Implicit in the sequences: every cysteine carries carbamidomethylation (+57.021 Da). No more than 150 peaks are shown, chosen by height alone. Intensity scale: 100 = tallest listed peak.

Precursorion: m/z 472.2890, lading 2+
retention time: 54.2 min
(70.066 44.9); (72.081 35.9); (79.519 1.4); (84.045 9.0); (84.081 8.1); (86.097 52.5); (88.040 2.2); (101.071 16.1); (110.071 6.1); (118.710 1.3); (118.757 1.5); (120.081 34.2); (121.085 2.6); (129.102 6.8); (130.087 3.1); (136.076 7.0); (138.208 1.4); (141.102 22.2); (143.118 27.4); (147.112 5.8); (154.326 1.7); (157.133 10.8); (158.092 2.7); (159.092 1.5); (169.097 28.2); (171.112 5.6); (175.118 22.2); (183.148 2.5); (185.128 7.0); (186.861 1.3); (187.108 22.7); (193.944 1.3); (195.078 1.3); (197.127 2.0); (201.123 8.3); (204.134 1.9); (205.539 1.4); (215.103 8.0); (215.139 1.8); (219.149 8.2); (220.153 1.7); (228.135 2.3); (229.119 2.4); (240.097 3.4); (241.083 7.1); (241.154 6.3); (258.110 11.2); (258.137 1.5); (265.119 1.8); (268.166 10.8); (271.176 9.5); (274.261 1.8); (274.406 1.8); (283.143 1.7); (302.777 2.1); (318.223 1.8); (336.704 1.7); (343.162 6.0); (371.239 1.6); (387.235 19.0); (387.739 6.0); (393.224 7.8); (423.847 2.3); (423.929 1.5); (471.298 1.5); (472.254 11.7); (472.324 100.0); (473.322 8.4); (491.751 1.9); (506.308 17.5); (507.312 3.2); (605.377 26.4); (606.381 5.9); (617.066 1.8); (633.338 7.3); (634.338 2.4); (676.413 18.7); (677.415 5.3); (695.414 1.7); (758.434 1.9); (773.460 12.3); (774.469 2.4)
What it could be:
1) AVPAVLAFR [firm, 99%]
Modifications: none
Molecular formula: C45H74N12O10
Calculated mass: 942.5651 Da
Mass error: -1.7 ppm
Intensity explained: 56%
From protein: EG:132E8.3 protein (Dmel\CG3719, O76877)
Species: Drosophila melanogaster
Stretches of unproven order: A1-V2, A7-F8
Fragment assignments: {"175.12": "y1 +R", "393.22": "y3 +AF", "506.31": "y4 +L", "605.38": "y5 +V", "676.41": "y6 +A", "773.46": "y7 +P", "387.24": "y7^2+", "171.11": "b2 +AV", "268.17": "b3 +P", "158.09": "y1-NH3", "143.12": "a2", "141.10": "PA-CO internal", "157.13": "LA-CO internal", "169.10": "PA internal", "185.13": "LA internal", "197.13": "VP internal", "70.07": "imm. P", "72.08": "imm. V", "86.10": "imm. L/I", "120.08": "imm. F", "121.09": "imm. F isotope", "387.74": "y7^2+ isotope", "507.31": "y4 isotope", "606.38": "y5 isotope", "677.42": "y6 isotope", "774.47": "y7 isotope"}

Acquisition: The sample material stems from Drosophila melanogaster. Recorded for this sample: material: flight muscle. Digestion of the proteins employed trypsin. Peptides were fragmented with HCD and the spectra were recorded on Q Exactive HF.